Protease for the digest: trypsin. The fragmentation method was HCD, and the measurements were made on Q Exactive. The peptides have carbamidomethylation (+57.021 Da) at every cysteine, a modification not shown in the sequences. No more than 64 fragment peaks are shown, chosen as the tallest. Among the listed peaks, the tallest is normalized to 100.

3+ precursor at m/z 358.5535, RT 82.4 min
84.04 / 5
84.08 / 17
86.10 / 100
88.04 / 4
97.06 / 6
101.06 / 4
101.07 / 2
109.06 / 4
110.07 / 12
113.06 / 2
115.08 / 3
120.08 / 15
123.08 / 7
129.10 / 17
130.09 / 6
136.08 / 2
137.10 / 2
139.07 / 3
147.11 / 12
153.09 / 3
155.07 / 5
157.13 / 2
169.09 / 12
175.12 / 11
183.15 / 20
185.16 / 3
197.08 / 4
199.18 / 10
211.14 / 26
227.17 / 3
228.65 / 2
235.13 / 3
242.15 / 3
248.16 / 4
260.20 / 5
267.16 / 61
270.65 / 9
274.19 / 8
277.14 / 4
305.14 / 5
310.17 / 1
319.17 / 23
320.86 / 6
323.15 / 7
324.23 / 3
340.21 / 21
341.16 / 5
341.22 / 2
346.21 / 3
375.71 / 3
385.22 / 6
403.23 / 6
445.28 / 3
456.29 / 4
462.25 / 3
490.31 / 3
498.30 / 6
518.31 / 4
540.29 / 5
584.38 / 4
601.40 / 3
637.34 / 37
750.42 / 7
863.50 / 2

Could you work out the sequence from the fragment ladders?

A neutral mass of 1072.639 Da follows from the precursor at m/z 358.5535 with charge 3+.

y series | from C-terminus | start H2O + H+ (19.018):
y1 175.12: +156.10 = R
y2 274.19: +99.07 = V
y3 403.23: +129.04 = E
y4 540.29: +137.06 = H
y5 637.34: +97.05 = P
y6 750.42: +113.08 = L/I
y7 863.50: +113.08 = L/I
From the last y ion to the whole peptide (MH+): 210.15 = tentatively L/I + P, order unknown

b ions read from the N-terminal end; the starting point is a proton (1.007):
b2 211.14: +210.13 = tentatively L/I + P, order unknown
b3 324.23: +113.09 = L/I

Partial sequence: [210.13 Da]LLPHEVR. L = Leu or Ile.

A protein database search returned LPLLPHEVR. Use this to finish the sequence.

LP accounts for the 210.13 gap (calc. 210.137).
Total: 1072.639 Da calculated, 1072.639 Da from the precursor.

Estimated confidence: 0.99
Assignments: 84.04 imm E-H2O; 86.10 imm L/I; 110.07 imm H; 175.12 y1; 183.15 a2; 199.18 int. LL-CO; 211.14 b2; 227.17 int. LL; 270.65 y4++; 274.19 y2; 310.17 y5-H2O++; 319.17 y5++; 320.86 y8+++; 324.23 b3; 375.71 y6++; 385.22 y3-H2O; 403.23 y3; 540.29 y4; 637.34 y5; 750.42 y6; 863.50 y7